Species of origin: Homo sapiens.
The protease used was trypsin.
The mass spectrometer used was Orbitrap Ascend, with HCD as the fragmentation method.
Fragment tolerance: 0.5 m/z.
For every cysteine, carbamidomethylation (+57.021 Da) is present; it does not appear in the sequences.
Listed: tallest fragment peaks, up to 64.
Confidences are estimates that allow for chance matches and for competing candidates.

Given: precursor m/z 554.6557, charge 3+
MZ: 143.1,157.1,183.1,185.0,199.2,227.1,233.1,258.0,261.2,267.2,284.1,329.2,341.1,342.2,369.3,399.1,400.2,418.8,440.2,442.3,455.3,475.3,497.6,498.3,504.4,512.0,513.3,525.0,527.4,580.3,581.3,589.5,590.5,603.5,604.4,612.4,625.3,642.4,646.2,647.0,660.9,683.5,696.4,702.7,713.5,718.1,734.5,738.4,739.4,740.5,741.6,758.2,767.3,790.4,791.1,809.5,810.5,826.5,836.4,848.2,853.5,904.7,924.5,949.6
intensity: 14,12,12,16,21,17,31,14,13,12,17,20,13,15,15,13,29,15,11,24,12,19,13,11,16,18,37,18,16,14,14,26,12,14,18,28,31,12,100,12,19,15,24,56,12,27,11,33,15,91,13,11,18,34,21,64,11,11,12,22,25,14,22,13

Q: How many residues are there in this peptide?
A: Residues: 17.

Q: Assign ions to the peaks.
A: 740.5 (y8); 809.5 (b8); 513.3 (y5); 738.4 (b7); 625.3 (b6); 400.2 (y4); 612.4 (y6); 853.5 (y9); 924.5 (y10); 199.2 (a2); 329.2 (y3); 660.9 (y14^2); 227.1 (b2); 739.4 (b7 iso1); 342.2 (b3); 683.5 (y7); 741.6 (y8 iso1); 810.5 (b8 iso1)

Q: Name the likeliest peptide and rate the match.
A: ILDPEGLALGAVIASSK[Label:13C(6)15N(2)]
Certainty: 99%